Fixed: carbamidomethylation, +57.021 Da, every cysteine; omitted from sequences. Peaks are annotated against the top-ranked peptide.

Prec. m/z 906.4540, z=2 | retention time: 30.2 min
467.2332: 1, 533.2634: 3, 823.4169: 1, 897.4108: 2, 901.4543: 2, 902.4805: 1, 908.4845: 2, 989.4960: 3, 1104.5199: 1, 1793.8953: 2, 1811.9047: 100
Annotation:
* 533.26 = y4+
* 989.50 = y9+
* 1104.52 = y10+
* 823.42 = b7+
* 1811.90 = prec+
Sequences that fit: {"QIE[Dehydrated]ILEDGGKVDQETR": 0.20, "QIEILE[Dehydrated]DGGKVDQETR": 0.15}
The site of the modification is ambiguous.

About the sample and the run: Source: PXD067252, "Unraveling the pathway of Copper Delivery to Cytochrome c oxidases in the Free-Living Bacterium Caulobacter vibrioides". In terms of species, the sample is from Caulobacter vibrioides NA1000. Peptides were produced with trypsin as the protease. The spectra were recorded on timsTOF Pro.